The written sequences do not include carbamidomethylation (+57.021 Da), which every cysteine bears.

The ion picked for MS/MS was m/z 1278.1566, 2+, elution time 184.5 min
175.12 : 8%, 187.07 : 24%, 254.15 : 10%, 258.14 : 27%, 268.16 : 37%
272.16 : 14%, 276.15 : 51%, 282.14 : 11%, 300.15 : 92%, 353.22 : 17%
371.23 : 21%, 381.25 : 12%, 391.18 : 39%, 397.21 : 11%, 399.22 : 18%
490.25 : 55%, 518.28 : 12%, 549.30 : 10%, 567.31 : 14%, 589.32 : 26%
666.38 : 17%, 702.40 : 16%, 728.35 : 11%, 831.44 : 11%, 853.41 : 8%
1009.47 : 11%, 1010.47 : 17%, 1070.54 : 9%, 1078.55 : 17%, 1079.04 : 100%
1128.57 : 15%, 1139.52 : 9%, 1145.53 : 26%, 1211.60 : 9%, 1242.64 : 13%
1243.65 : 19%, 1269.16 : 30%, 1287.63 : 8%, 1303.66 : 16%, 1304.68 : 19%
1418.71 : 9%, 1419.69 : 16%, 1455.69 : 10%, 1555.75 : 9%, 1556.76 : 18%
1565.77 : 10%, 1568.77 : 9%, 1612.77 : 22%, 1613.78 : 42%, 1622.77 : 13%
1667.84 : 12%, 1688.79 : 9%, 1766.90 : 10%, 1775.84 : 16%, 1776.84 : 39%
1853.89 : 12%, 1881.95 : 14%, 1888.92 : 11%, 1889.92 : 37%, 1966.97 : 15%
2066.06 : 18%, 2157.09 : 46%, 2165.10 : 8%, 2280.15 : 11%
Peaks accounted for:
| m/z | ion |
|---|---|
| 187.07 | b2 |
| 258.14 | y2-H2O |
| 268.16 | int VPA |
| 272.16 | a3 |
| 276.15 | y2 |
| 282.14 | b3-H2O |
| 300.15 | b3 |
| 371.23 | a4 |
| 381.25 | int LVPA |
| 391.18 | y3 |
| 399.22 | b4 |
| 490.25 | y4 |
| 549.30 | b6-H2O |
| 567.31 | b6 |
| 589.32 | y5 |
| 666.38 | b7 |
| 702.40 | y6 |
| 831.44 | y7 |
| 1070.54 | y20-NH3²⁺ |
| 1079.04 | y20²⁺ |
| 1128.57 | y21²⁺ |
| 1269.16 | precursor-H2O²⁺ |
| 1287.63 | y12-NH3 |
| 1304.68 | y12 |
| 1419.69 | y13 |
| 1556.76 | y14 |
| 1613.78 | y15 |
| 1776.84 | y16 |
| 1853.89 | b18 |
| 1889.92 | y17 |
| 1966.97 | b19 |
| 2066.06 | b20 |
| 2157.09 | y20 |
| 2165.10 | b21 |
| 2280.15 | b22 |
Matches:
  EGLVPAVLYGHDGTN(+0.98)SLELVVDEK: unlikely
Precursor neutral mass: 2554.299 Da

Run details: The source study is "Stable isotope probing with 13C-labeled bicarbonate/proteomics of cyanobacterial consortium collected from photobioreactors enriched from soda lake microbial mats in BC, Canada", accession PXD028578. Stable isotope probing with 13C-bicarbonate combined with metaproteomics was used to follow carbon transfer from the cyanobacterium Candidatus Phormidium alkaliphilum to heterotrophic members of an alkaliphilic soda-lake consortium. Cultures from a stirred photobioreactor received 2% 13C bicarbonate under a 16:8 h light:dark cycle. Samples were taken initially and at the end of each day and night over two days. Conditions of this sample: organism: cyanobacterial consortium (Candidatus Phormidium alkaliphilum with heterotrophic bacteria); material: cell pellet; treatment: 13C-bicarbonate (2% 13C); setting: stirred photobioreactor, 16:8 h light:dark. The sample was digested using trypsin. Instrument = Q Exactive; fragmentation = HCD.